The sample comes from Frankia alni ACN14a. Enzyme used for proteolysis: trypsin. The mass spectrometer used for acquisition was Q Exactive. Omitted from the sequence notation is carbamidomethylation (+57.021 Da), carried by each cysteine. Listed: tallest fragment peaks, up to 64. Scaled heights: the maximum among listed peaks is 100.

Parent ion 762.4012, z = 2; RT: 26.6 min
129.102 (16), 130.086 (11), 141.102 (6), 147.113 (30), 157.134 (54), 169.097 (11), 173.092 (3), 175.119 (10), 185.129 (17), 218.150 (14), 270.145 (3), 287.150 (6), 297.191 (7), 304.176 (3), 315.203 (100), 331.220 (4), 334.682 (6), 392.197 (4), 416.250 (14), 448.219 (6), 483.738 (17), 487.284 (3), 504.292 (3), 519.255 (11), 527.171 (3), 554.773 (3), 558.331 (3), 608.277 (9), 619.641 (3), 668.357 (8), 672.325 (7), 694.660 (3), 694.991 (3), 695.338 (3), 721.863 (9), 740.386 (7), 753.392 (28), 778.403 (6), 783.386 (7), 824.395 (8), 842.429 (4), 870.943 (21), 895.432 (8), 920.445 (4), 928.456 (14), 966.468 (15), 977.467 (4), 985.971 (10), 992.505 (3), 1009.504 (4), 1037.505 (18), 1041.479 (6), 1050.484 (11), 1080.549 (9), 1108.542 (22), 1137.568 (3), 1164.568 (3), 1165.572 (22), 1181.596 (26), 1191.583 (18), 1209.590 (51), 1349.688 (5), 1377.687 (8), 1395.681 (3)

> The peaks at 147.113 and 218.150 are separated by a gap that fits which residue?
Observed 71.037, residue mass 71.037, matched to alanine (A).

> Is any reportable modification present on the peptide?
No modifications to list.

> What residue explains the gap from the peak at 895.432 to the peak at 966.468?
The observed gap, 71.036, agrees with the residue mass of alanine (A), 71.037.

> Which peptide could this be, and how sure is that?
FREVYEAAAATPAK
Probability correct: 90%

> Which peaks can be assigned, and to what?
129.102 [y1-H2O], 130.086 [y1-NH3], 141.102 [int(PA-CO)], 147.113 [y1], 169.097 [int(PA)], 173.092 [int(AT)], 218.150 [y2], 270.145 [int(ATP)], 287.150 [b2-NH3], 297.191 [y3-H2O], 304.176 [b2], 315.203 [y3], 416.250 [y4], 448.219 [b7^2], 483.738 [b8^2], 487.284 [y5], 519.255 [b9^2], 554.773 [b10^2], 753.392 [precursor-H2O^2], 824.395 [b6], 895.432 [b7], 966.468 [b8], 992.505 [y10], 1009.504 [a9], 1037.505 [b9], 1080.549 [a10], 1108.542 [b10], 1181.596 [a11], 1191.583 [b11-H2O], 1209.590 [b11], 1349.688 [a13], 1377.687 [b13]

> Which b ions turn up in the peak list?
b2, b6, b7, b8, b9, b10, b11 and b13.

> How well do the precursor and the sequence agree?
From the calculated m/z, 762.3963, an error of +6.5 ppm follows.